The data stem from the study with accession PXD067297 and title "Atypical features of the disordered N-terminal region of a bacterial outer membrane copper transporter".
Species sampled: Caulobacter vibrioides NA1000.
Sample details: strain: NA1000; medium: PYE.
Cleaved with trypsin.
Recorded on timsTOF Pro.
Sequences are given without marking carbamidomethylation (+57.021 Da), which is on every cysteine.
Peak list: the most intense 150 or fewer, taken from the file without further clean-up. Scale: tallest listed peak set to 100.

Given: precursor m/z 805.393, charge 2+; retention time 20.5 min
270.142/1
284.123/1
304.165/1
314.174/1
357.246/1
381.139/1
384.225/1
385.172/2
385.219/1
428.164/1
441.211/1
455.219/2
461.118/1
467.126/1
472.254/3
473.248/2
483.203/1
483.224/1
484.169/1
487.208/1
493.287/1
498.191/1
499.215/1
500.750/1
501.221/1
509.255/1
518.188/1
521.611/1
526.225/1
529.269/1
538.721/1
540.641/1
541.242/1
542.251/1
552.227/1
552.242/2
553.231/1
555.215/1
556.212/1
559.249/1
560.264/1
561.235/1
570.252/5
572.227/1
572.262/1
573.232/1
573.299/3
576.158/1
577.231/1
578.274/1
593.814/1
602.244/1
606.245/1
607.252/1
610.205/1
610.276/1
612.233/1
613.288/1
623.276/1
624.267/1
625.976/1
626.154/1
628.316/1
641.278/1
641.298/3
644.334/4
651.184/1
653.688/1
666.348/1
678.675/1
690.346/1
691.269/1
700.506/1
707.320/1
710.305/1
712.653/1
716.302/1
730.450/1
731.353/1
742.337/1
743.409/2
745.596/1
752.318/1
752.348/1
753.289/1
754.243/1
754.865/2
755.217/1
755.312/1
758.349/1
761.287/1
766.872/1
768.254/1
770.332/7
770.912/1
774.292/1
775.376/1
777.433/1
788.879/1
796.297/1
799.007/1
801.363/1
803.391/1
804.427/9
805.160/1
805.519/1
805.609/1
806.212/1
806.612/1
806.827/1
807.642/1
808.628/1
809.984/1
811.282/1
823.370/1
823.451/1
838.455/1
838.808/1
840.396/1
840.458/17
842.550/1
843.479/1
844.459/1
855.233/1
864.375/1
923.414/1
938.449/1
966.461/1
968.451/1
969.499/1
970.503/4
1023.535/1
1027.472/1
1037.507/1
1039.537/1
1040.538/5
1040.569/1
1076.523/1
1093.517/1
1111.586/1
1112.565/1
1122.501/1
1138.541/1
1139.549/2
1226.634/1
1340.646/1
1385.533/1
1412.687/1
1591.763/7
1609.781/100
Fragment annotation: 1609.781 p, 840.458 y(8), 770.332 b(8), 1040.538 y(10), 570.252 b(6), 644.334 y(6), 573.299 y(5), 472.254 y(4), 385.172 b(4), 455.219 y(4)-NH3, 754.865 y(15)++, 552.242 b(6)-H2O, 743.409 y(7), 752.318 b(8)-H2O, 624.267 b(7)-NH3, 742.337 a(8), 969.499 y(9), 499.215 b(5), 553.231 b(6)-NH3, 966.461 b(10), 623.276 b(7)-H2O, 1138.541 b(12), 1111.586 y(11), 284.123 int. PAD, 1340.646 y(13), 270.142 b(3), 304.165 y(2)
Putative peptide: TPADNAAEPVATPAER
Assignment confidence: 99%
Formula: C67H108N20O26
Monoisotopic mass: 1608.7744 Da
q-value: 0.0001
Precursor neutral mass: 1608.771 Da
Order not fixed by the main ion series: P2-A3, P13-A14, E15-R16